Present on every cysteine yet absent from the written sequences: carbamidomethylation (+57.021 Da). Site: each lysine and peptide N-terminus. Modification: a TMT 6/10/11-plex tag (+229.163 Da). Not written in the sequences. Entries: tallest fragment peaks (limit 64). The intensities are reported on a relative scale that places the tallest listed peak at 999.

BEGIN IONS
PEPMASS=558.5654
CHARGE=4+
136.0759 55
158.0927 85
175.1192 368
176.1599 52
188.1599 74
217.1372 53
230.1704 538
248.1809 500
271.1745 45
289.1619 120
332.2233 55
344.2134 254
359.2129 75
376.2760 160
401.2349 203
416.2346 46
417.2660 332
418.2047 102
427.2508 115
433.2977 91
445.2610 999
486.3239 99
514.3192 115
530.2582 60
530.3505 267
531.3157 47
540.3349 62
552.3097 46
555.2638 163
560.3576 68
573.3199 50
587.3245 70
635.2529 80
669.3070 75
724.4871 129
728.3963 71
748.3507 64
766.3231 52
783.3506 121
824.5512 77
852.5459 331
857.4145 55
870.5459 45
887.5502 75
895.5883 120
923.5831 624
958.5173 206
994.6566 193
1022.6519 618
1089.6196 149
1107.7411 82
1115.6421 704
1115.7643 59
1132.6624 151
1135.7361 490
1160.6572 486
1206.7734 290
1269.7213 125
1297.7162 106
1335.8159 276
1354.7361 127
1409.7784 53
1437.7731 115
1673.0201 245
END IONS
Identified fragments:
  158.09 y1-17
  175.12 y1
  230.17 intact tag
  289.16 y2
  418.20 y3
  555.26 y4
  669.31 y5
  724.49 b2
  766.32 y6-17
  783.35 y6
  824.55 a3
  852.55 b3
  895.59 a4
  923.58 b4
  994.66 a5
  1022.65 b5
  1107.74 a6
  1135.74 b6
  1206.77 b7
  1335.82 b8
Hits:
1. KHQAVLAEINNHENR (prob. 99%)
Elemental formula: C90[13C]8H161N29[15N]2O28 | Calculated monoisotopic mass: 2230.2336 Da | Mass error: -0.5 ppm | Bonds covered: 13 of 14 | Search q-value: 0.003

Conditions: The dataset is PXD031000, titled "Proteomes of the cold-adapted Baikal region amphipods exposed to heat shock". Experimental condition: organism: Eulimnogammarus verrucosus; material: whole body; mixed conditions: heat shock (24.6 °C, 24 h), control 6 °C before and after exposition, pooled reference. Enzyme: trypsin. The mass spectrometer used for acquisition was Q Exactive. These are deconvoluted peaks, so an ion of higher charge, the precursor included, can appear at its 1+ m/z.